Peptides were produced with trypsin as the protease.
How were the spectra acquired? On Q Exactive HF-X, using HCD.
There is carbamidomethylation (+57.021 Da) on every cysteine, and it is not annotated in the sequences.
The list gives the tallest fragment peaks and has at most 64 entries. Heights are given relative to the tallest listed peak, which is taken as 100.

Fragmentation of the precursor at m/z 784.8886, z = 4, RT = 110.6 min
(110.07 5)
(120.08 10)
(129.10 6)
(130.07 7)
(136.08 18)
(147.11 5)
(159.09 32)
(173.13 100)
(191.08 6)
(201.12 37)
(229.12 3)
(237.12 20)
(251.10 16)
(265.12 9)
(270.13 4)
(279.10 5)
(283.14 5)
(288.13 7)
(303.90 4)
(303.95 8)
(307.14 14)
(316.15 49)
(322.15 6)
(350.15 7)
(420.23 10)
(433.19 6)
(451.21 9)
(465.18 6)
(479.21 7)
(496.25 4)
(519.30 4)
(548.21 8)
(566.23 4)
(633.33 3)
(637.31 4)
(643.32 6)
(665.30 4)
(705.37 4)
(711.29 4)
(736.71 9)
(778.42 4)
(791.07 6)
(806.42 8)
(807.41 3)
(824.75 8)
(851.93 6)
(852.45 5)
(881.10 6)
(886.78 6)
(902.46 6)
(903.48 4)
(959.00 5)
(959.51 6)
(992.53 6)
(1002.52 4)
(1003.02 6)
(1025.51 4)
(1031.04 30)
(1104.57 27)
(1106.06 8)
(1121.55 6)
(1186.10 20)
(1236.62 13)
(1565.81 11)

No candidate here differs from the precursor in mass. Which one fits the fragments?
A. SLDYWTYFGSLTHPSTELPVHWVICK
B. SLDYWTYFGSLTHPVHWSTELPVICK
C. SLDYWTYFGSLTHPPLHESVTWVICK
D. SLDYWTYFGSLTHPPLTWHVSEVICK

Result: C, SLDYWTYFGSLTHPPLHESVTWVICK.

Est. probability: 99%
Matched peaks: y1+ (147.11), y2+ (307.14), y3+ (420.23), y4+ (519.30), y5+ (705.37), y6+ (806.42), y8+ (992.53), y9+ (1121.55), y13+ (1565.81), y14++ (851.93), y15++ (902.46), y16++ (959.00), y17++ (1002.52), y18++ (1031.04), y19++ (1104.57), y19+++ (736.71), y20++ (1186.10), y20+++ (791.07), y21++ (1236.62), y21+++ (824.75), y22+++ (886.78), b2+ (201.12), b3+ (316.15), b4+ (479.21), b5+ (665.30), y1-H2O+ (129.10), a2+ (173.13), internal-LD (229.12), internal-TY-CO (237.12), internal-DY-CO (251.10), internal-TY (265.12), internal-WT-H2O (270.13), internal-DY (279.10), internal-WT (288.13), internal-YW-CO (322.15), internal-YW (350.15), internal-DYW (465.18), internal-DYWT (566.23), imm H (110.07), imm F (120.08), imm Y (136.08), imm W (159.09), y17++ isotope (1003.02)